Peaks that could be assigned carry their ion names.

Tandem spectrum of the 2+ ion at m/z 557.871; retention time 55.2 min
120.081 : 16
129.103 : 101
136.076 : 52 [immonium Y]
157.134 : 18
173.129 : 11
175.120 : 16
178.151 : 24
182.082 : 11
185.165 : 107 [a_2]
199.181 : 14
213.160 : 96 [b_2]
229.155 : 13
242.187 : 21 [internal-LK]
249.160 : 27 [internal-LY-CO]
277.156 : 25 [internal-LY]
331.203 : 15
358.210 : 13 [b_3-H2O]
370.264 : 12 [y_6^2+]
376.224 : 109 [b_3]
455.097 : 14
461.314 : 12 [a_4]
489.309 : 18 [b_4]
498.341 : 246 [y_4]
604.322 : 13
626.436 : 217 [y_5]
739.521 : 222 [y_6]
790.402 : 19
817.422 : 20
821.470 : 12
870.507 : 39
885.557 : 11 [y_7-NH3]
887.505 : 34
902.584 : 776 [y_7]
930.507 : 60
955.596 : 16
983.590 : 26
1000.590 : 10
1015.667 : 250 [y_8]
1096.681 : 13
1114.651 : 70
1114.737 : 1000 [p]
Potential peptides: {"VLYLKPLRI": "very strong, 99%"}
Modifications: none | Chemical formula: C55H95N13O11 | Calculated monoisotopic mass: 1113.7274 Da | Matched intensity: 85% | Cleavages seen: 5 of 8 | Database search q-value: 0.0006 | Source protein: Dynein axonemal heavy chain 17 (DNAH17, Q9UFH2) | Protein's organism: Homo sapiens | Measured neutral mass: 1113.727 Da | Stretches of unproven order: P6-I9

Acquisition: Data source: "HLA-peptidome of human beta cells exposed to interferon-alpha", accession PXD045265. Derived from Homo sapiens. The sample: strain: ECN90 beta-cell line; material: pancreatic beta cells; treatment: interferon-alpha; fraction: odd HPLC fractions pool. No protease was added before measurement. Mass spectrometer: Q Exactive HF.